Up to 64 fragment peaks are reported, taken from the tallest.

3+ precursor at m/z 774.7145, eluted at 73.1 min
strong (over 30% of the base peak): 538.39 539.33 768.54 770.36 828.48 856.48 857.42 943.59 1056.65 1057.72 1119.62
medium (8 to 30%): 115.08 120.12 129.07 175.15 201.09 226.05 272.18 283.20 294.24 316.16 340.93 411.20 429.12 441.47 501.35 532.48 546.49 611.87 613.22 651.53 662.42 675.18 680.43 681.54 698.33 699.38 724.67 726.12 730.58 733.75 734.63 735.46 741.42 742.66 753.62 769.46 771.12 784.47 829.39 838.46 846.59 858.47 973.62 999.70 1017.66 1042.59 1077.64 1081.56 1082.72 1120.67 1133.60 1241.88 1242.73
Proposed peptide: RDPQGGSASPQGQGGGSFLPFFK (very high, 99%)
Modified residues: none | Formula: C103H152N30O32 | Monoisotopic mass: 2321.1189 Da | Mass error: +1.2 ppm | Matched intensity: 37% | Protein: Uncharacterized protein (TGME49_258970, S8F418) | Organism: Toxoplasma gondii | Residues whose order the peaks leave open: R1-D2, P3-S7, A8-Q11, G12-Q13, G15-F18, F22-K23
Fragment assignments:
m/z 120.12: immonium F
m/z 272.18: b2+
m/z 294.24: y2+
m/z 441.47: y3+
m/z 532.48: b11-H2O++
m/z 538.39: y4+
m/z 539.33: y4+ isotope
m/z 651.53: y5+
m/z 662.42: b14++
m/z 680.43: b7-H2O+
m/z 698.33: b7+
m/z 741.42: a8+
m/z 838.46: b9-H2O+
m/z 856.48: b9+ or y17++
m/z 999.70: y9+
m/z 1056.65: y10+
m/z 1057.72: y10+ isotope
m/z 1081.56: b11+

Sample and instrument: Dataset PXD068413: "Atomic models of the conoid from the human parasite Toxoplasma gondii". The sample comes from Toxoplasma gondii. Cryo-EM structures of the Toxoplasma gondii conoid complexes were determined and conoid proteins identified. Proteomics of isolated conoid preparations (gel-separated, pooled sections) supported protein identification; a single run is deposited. Peptides were generated by digestion with trypsin. Instrument = Orbitrap Eclipse. Expect fragment mass errors of up to 0.5 m/z.